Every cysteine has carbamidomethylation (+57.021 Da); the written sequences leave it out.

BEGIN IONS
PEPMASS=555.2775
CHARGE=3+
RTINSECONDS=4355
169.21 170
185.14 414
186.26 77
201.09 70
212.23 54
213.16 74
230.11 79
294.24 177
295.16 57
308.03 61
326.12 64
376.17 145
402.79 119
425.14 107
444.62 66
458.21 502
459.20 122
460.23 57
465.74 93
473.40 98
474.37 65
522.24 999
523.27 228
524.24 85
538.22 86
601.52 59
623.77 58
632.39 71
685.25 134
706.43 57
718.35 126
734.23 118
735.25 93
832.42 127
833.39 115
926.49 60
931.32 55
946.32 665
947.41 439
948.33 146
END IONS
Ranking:
  VIGMHFFNPVPMM[+15.9949]K | 0.80
  VIGMHFFNPVPM[+15.9949]MK | 0.20
From protein: 3-hydroxybutyryl-CoA dehydrogenase (HMPREF0389_00746, D6GPX3) | Protein's organism: Filifactor alocis | Measured neutral mass: 1662.811 Da
Peaks accounted for, taking the likeliest candidate: a2 185.14 | b4(2+) 201.09 | b2 213.16 | y2 294.24 | y3 425.14 | y4 522.24 | y4+i 523.27 | b5 538.22 | y10(2+) 632.39 | b6 685.25 | y6 718.35 | y7 or b7 832.42 | b8 946.32 | b8+i 947.41

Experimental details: organism=Filifactor alocis. Conditions of this sample: material: cells; medium: fastidious anaerobe agar; time: 3 days; extract: tryptic digest (PreOmics iST). The proteins had been digested by trypsin. Recorded with HCD fragmentation (instrument: Orbitrap Fusion). MS2 resolution: low (0.5 m/z tolerance).